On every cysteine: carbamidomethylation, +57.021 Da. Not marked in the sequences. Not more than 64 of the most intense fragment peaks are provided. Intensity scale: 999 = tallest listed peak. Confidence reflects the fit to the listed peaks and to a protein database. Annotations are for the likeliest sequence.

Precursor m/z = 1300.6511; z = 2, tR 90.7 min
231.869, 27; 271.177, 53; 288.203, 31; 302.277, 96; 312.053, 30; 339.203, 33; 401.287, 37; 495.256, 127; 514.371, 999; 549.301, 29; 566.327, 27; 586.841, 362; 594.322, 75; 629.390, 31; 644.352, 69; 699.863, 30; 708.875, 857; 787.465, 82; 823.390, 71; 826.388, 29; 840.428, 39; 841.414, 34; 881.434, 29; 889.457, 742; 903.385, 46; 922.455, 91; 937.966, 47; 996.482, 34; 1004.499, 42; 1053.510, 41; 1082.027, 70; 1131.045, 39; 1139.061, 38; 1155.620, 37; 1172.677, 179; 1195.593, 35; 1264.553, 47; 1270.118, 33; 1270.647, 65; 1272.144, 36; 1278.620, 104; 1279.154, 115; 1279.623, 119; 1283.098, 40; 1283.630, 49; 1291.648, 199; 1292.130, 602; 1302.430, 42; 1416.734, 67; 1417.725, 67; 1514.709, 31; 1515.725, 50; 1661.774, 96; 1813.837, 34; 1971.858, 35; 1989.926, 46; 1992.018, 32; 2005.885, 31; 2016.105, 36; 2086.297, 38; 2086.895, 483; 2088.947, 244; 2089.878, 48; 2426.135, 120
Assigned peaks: 288.203 y2+ +IR, 401.287 y3+ +I, 514.371 y4+ +L, 629.390 y5+ +D, 787.465 y7+ +GT, 1172.677 y10+ +TQR, 644.352 y11++ +D, 1416.734 y12+ +E, 708.875 y12++, 889.457 y15++ +VFD, 1053.510 y18++ +VND, 1082.027 y19++ +G, 1139.061 y20++ +N, 1195.593 y21++ +L, 495.256 b5+, 594.322 b6+ +V, 823.390 b8+ +ND, 922.455 b9+ +V, 1813.837 b16+, 2086.895 b19+ +GTD, 271.177 y2-NH3+, 699.863 y12-H2O++, 937.966 y16-H2O++, 1989.926 y17-NH3+, 566.327 a6+, 1291.648 parent-H2O++, 1292.130 parent-NH3++, 1417.725 y12+ M+1
Leading candidate: [Gln->pyro-Glu]-QVLNGVNDVFDEDTQRGTDLIIR (prob. 0.99)
Mods: cyclisation to pyroglutamate on the N-terminus
Calculated mass: 2599.2878 Da
Mass error: -0.1 ppm
Bond coverage: 15 of 22
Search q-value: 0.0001
From protein: Uncharacterized protein (Esi_0176_0063, D8LGT3)
Residues: 152-174
Organism: Ectocarpus siliculosus

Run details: This one is from Ectocarpus siliculosus. Sample details: strain: Ec32; material: histones from isolated nuclei; extract: acid-extracted histones, SDS-PAGE gel band, protease digest. Enzymatic digestion was performed using trypsin. The spectra come from Q Exactive HF-X, and fragmentation was by HCD.